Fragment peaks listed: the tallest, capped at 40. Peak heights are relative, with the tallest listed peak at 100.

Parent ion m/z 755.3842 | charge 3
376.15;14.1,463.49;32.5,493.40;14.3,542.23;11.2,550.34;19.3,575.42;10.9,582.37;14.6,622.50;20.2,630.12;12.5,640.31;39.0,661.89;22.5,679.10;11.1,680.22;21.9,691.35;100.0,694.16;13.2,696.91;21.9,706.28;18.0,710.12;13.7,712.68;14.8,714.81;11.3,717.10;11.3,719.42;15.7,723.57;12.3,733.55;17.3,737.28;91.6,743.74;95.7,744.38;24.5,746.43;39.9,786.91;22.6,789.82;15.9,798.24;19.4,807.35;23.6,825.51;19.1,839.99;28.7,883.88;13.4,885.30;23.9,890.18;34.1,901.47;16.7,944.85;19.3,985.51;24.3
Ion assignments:
- 376.15: y1 +K(+229.16)
- 463.49: y2 +S
- 550.34: y3 +S
- 640.31: y11++
- 789.82: y14++ +DPS
- 985.51: b7
- 706.28: b12++
- 901.47: b16++
- 944.85: b17++ +S
Peptide: (+229.16)-LQSQDPSPANGSSSESSK(+229.16)
Reliability: 90%
Also possible: none
Modified residues: a TMT 6/10/11-plex tag on the N-terminus and a TMT 6/10/11-plex tag on K18; Chemical formula: C87[13C]8H156N24[15N]2O37; Monoisotopic mass: 2263.1334 Da; Cleavages seen: 6 of 17; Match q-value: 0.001; Source protein: Proton-coupled amino acid transporter 2 (Slc36a2, Q8BHK3); Taxon: Mus musculus; Observed mass: 2263.131 Da; Order not fixed by the main ion series: L1-Q4, D5-S7, P8-S12, S13-E15

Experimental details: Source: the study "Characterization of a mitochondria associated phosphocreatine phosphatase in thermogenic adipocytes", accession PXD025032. The specimen is from Mus musculus. The digest was prepared with trypsin. The spectra come from Orbitrap Fusion Lumos, and fragmentation was by CID. Fragment masses are of low resolution, good to about 0.5 m/z.